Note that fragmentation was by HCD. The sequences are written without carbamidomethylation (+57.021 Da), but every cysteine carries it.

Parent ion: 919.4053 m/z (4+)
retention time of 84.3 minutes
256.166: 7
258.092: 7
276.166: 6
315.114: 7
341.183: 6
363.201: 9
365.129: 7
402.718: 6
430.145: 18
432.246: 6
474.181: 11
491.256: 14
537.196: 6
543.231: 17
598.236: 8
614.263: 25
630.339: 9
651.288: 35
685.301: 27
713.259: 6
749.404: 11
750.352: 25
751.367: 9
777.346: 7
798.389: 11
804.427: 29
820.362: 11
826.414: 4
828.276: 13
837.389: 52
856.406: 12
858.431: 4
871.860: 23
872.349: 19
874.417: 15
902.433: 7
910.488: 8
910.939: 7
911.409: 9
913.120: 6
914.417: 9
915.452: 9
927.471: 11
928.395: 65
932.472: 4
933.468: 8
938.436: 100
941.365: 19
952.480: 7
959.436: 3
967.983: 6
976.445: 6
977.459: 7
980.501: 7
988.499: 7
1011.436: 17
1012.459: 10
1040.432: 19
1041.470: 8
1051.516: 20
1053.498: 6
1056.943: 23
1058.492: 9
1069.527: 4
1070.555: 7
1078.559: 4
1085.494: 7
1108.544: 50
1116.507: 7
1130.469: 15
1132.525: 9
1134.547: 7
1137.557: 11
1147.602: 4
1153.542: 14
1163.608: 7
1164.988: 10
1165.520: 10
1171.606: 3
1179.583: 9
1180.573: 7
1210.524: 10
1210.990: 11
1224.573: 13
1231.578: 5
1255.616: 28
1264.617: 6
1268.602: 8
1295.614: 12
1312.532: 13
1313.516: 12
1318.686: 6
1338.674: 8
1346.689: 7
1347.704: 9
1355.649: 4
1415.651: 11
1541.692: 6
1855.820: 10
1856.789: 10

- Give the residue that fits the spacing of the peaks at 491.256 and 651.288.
  The spacing of 160.032 matches cysteine (C) with carbamidomethylation, whose residue mass is 160.031.

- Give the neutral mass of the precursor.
  The expression (m/z − 1.00728) × 4 evaluates to 3673.592 Da.

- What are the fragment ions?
  b2 258.09, y2 276.17, y3 363.20, int(CFG) 365.13, y4 491.26, y5 651.29, y6 750.35, y21^3+ 820.36, y7 837.39, b15^2+ 871.86, b16^2+ 928.40, y8 938.44, y9 1051.52, b18^2+ 1056.94, y10 1108.54, b19^2+ 1130.47, y11 1255.62, b22^2+ 1312.53, y12 1415.65, b16 1855.82

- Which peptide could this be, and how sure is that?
  1. PCPDGHFYLEHSAACLPCFCFGITSVCQSTR, 99%

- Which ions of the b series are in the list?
  b2, b15, b16, b18, b19 and b22.

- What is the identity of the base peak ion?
  m/z 938.436 is assigned as y8, that is, the last 8 residues (TSVCQSTR), charge 1+.

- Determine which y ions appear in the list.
  y2, y3, y4, y5, y6, y7, y8, y9, y10, y11, y12 and y21.

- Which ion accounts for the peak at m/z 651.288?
  That peak, m/z 651.288, is y5: the last 5 residues (CQSTR), charge 1+.